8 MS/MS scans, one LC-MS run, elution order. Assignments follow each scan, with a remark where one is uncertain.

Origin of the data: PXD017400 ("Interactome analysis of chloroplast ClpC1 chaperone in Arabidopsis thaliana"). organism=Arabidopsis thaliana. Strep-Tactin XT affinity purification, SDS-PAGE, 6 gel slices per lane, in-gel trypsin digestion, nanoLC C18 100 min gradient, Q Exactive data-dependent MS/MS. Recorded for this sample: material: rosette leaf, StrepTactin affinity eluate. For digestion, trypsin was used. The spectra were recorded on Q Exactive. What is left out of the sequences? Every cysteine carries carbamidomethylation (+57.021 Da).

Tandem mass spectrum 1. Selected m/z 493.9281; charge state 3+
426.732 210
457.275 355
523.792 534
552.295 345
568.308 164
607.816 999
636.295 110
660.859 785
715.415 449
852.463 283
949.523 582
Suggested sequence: TFQGPPHGIQVE[Methyl]R
Conf.: 30%
Not ruled out: TFQGPPHGIQVER[Methyl] (confidence 5%)
Marked peaks, assuming the first:
426.732 210 y7^2
457.275 355 none
523.792 534 y9^2
552.295 345 y10^2
568.308 164 none
607.816 999 y11-17^2
636.295 110 none
660.859 785 none
715.415 449 y6
852.463 283 y7
949.523 582 y8

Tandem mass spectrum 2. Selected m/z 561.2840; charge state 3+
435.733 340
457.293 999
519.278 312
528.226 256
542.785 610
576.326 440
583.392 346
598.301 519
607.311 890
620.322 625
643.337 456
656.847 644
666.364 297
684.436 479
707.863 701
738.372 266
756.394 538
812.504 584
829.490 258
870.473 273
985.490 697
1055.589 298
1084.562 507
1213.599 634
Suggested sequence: GNPTVEVDIHTSN[Deamidated]GIK
Conf.: 85%
Monoisotopic mass: 1680.8319 Da
Marked peaks:
435.733 340 y8^2
457.293 999 none
519.278 312 y5
528.226 256 none
542.785 610 y10^2
576.326 440 none
583.392 346 none
598.301 519 y11-18^2
607.311 890 y11^2
620.322 625 y6
643.337 456 none
656.847 644 y12^2
666.364 297 none
684.436 479 none
707.863 701 none
738.372 266 none
756.394 538 none
812.504 584 none
829.490 258 none
870.473 273 y8
985.490 697 y9
1055.589 298 none
1084.562 507 y10
1213.599 634 y11

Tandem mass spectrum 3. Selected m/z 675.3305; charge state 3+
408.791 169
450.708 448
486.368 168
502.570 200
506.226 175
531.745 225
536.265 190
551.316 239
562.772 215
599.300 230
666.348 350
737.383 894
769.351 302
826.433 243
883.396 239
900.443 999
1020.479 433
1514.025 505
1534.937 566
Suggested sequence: KDHSDVSNQLYAN[Deamidated]YAIGK
Conf.: 90%
Monoisotopic mass: 2022.9647 Da
Marked peaks:
408.791 169 none
450.708 448 none
486.368 168 none
502.570 200 none
506.226 175 b9^2
531.745 225 none
536.265 190 none
551.316 239 y5
562.772 215 b10^2
599.300 230 none
666.348 350 y6
737.383 894 y7
769.351 302 b7
826.433 243 none
883.396 239 b8
900.443 999 y8
1020.479 433 none
1514.025 505 none
1534.937 566 none

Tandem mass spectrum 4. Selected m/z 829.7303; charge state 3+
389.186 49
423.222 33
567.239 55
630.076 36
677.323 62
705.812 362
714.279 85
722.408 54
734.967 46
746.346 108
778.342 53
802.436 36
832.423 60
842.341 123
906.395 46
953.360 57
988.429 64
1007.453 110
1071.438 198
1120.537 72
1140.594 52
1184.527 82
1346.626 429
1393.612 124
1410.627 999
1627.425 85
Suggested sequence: GSQQYISLTVPELTQQM[Oxidation]W[Dioxidation]DSK
Conf.: 40%
Marked peaks:
389.186 49 none
423.222 33 none
567.239 55 y4
630.076 36 none
677.323 62 b6
705.812 362 y11^2
714.279 85 y5
722.408 54 none
734.967 46 none
746.346 108 b7-18
778.342 53 y6-64
802.436 36 none
832.423 60 none
842.341 123 y6
906.395 46 y7-64
953.360 57 y7-17
988.429 64 none
1007.453 110 none
1071.438 198 y8
1120.537 72 none
1140.594 52 none
1184.527 82 y9
1346.626 429 y11-64
1393.612 124 y11-17
1410.627 999 y11
1627.425 85 none

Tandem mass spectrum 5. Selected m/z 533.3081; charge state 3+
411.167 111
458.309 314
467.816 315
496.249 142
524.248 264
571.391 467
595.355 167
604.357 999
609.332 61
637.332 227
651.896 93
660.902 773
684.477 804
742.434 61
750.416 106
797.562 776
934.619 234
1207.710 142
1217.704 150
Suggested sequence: NYIGSEHLLLGLLR
Conf.: 99%
Monoisotopic mass: 1596.8988 Da
Marked peaks:
411.167 111 none
458.309 314 y4
467.816 315 y8^2
496.249 142 none
524.248 264 none
571.391 467 y5
595.355 167 y11-18^2
604.357 999 y11^2
609.332 61 none
637.332 227 none
651.896 93 y12-18^2
660.902 773 y12^2
684.477 804 y6
742.434 61 y13^2
750.416 106 none
797.562 776 y7
934.619 234 y8
1207.710 142 y11
1217.704 150 none

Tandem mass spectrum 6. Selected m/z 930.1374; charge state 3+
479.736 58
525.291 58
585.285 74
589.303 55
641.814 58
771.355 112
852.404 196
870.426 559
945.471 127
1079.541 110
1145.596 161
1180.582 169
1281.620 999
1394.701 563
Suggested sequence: NVYAHWVPEGQIITTNLW[Dioxidation]SAELSK
Conf.: 35%
Marked peaks:
479.736 58 none
525.291 58 none
585.285 74 b5
589.303 55 none
641.814 58 none
771.355 112 b6
852.404 196 y7
870.426 559 b7
945.471 127 none
1079.541 110 y9
1145.596 161 none
1180.582 169 y10
1281.620 999 b11
1394.701 563 b12

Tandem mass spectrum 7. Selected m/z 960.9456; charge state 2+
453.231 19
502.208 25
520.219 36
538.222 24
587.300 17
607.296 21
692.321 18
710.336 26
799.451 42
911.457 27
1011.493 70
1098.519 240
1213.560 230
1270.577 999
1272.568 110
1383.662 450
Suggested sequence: MASTFIGN[Deamidated]STSIQEMFR
Conf.: 90%
Monoisotopic mass: 1919.8757 Da
Marked peaks:
453.231 19 y3
502.208 25 none
520.219 36 b5-18
538.222 24 b5
587.300 17 none
607.296 21 none
692.321 18 y12^2
710.336 26 y5
799.451 42 none
911.457 27 none
1011.493 70 y8
1098.519 240 y9
1213.560 230 y10
1270.577 999 y11
1272.568 110 none
1383.662 450 y12

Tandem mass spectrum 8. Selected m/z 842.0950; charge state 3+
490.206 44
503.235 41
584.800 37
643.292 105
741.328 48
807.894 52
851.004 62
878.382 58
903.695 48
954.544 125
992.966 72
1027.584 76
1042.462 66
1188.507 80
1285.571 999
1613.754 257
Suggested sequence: LVSAAVEQLNTLPFYHSFW[Dioxidation]NR
Conf.: 35%
Marked peaks:
490.206 44 y3-17
503.235 41 none
584.800 37 none
643.292 105 y9^2
741.328 48 y5
807.894 52 none
851.004 62 none
878.382 58 y6
903.695 48 none
954.544 125 none
992.966 72 none
1027.584 76 none
1042.462 66 none
1188.507 80 y8
1285.571 999 y9
1613.754 257 y12